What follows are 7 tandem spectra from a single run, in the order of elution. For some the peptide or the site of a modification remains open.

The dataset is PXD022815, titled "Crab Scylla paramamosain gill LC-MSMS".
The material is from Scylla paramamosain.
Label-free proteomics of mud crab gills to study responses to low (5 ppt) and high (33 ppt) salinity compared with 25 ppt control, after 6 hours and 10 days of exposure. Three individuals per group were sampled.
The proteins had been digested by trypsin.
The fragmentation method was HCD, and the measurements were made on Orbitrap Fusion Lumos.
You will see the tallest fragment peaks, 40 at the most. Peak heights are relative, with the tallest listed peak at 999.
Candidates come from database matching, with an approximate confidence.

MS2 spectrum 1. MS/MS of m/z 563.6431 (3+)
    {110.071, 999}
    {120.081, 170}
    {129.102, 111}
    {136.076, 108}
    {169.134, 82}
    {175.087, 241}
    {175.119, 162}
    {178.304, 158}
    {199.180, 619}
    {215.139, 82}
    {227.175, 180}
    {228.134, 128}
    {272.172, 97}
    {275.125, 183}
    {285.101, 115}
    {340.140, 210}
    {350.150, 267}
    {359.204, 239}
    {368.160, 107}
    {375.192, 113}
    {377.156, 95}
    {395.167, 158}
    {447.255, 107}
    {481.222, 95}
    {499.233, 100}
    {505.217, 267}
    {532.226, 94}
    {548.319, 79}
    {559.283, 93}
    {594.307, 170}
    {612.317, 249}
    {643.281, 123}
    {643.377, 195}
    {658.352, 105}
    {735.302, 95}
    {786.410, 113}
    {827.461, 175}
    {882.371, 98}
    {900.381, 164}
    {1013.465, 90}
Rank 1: HM[+15.9949]ITIHLPSPVTAQK [99%]
Assigned peaks: 447.26 y_4, 643.38 y_6, 827.46 y_8, 285.10 b_2, 499.23 b_4, 612.32 b_5, 375.19 b_6^2+, 129.10 y_1-H2O, 481.22 b_4-H2O, 548.32 b_5-CH4SO, 594.31 b_5-H2O, 110.07 Imm-H

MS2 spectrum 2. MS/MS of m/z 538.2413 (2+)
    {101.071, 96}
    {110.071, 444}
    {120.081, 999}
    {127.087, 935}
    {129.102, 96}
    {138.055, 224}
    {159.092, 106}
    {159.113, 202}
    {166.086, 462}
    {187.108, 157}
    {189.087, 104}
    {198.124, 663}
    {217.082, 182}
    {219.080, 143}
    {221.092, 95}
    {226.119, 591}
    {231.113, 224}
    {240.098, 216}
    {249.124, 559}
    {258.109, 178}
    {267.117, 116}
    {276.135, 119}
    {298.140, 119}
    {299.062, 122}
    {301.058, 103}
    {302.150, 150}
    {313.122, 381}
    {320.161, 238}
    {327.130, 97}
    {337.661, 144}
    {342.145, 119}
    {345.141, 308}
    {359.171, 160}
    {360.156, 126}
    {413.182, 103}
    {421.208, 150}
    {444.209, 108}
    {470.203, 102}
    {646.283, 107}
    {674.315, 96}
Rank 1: VSEQFTAM[+15.9949]F [99%]
Assigned peaks: 166.09 y_1, 313.12 y_2, 187.11 b_2, 444.21 b_4, 249.12 y_2-CH4SO, 320.16 y_3-CH4SO, 421.21 y_4-CH4SO, 298.14 b_3-H2O, 674.32 b_6-H2O, 159.11 a_2, 327.13 internal SEQ-H2O, 345.14 internal SEQ, 101.07 Imm-Q, 120.08 Imm-F

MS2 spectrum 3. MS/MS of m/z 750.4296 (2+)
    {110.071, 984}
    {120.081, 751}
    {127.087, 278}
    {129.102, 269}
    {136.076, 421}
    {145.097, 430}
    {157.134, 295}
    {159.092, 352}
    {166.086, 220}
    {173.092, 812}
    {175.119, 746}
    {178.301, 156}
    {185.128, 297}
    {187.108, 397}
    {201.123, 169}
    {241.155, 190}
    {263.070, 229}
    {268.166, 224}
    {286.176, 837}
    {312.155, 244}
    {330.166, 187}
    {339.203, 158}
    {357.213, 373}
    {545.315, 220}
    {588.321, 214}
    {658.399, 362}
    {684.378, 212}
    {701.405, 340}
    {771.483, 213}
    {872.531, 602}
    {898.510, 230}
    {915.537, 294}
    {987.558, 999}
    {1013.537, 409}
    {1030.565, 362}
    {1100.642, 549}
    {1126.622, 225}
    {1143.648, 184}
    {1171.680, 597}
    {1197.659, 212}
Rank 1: TAIAIDTIINQK[+43.0058]R [80%]
Assigned peaks: 175.12 y_1, 588.32 y_4, 701.41 y_5, 915.54 y_7, 1030.57 y_8, 1143.65 y_9, 173.09 b_2, 286.18 b_3, 357.21 b_4, 684.38 y_5-NH3, 898.51 y_7-NH3, 1013.54 y_8-NH3, 1126.62 y_9-NH3, 1197.66 y_10-NH3, 268.17 b_3-H2O, 339.20 b_4-H2O, 145.10 a_2, 157.13 internal AI-CO, 185.13 internal AI, 312.16 internal IDT-H2O, 330.17 internal IDT

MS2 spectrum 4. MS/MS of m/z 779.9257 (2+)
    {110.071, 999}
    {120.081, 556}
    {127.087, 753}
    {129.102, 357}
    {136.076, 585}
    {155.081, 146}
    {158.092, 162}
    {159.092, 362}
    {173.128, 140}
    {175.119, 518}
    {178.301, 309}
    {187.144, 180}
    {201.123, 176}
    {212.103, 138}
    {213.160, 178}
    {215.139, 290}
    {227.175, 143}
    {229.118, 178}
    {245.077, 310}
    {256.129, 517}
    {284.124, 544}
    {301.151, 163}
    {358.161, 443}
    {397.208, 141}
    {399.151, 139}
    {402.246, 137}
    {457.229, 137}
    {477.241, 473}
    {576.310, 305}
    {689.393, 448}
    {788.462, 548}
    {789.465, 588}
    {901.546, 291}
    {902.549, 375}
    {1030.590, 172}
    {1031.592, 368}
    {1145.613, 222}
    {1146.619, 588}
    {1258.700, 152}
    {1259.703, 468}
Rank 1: K[+43.0058]EIDEIVLVGGSTR [60%]; alternatively [+43.0058]-KEIDEIVLVGGSTR [25%]
Assigned peaks under the best match: 175.12 y_1, 477.24 y_5, 576.31 y_6, 689.39 y_7, 788.46 y_8, 901.55 y_9, 1030.59 y_10, 1145.61 y_11, 1258.70 y_12, 301.15 b_2, 158.09 y_1-NH3, 284.12 b_2-NH3, 397.21 b_3-NH3, 358.16 internal EID, 457.23 internal DEIV

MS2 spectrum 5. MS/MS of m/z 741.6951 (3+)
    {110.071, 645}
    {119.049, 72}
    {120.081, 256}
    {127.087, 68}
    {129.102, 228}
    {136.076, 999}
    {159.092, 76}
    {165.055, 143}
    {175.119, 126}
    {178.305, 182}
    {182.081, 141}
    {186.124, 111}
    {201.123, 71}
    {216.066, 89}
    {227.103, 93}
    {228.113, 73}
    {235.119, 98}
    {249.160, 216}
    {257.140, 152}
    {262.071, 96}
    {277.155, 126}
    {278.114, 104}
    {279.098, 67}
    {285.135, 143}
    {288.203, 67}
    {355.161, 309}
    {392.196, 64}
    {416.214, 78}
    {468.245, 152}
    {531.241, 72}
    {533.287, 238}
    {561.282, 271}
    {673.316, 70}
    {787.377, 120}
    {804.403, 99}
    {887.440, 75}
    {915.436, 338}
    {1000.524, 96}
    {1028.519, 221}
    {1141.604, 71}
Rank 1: YLFHPEQLITGKEDAANNY [90%]
Assigned peaks: 182.08 y_1, 277.16 b_2, 561.28 b_4, 787.38 b_6, 915.44 b_7, 1028.52 b_8, 1141.60 b_9, 278.11 y_2-H2O, 279.10 y_2-NH3, 249.16 a_2, 533.29 a_4, 887.44 a_7, 1000.52 a_8, 186.12 internal GK, 227.10 internal PE, 235.12 internal HP, 257.14 internal FH-CO, 285.14 internal FH, 355.16 internal PEQ, 416.21 internal TGKE, 468.25 internal PEQL, 110.07 Imm-H, 120.08 Imm-F, 136.08 Imm-Y

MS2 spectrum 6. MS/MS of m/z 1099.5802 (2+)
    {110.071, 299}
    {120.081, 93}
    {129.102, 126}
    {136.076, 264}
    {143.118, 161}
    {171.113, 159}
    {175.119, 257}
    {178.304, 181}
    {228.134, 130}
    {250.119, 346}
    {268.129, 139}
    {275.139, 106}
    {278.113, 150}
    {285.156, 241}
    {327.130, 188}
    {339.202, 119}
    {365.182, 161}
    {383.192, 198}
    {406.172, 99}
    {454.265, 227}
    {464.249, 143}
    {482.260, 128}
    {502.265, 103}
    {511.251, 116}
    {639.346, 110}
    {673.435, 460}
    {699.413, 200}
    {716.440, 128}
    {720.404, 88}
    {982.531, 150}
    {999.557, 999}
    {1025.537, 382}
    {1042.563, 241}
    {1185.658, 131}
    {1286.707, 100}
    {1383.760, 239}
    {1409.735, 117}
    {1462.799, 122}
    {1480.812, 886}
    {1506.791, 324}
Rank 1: none found

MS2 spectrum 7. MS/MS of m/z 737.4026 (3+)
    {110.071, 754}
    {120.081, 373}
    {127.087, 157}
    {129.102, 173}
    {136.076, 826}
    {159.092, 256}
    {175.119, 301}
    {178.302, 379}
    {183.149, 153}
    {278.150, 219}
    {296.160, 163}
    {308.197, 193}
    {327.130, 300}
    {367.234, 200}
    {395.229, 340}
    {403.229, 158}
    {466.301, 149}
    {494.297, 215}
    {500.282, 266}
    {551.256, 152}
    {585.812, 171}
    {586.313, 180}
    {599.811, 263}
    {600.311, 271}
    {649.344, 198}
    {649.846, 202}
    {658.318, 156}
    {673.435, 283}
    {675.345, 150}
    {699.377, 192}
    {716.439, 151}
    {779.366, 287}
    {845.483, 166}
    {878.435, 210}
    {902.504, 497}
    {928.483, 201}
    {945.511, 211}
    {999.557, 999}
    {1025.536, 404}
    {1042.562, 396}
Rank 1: no confident match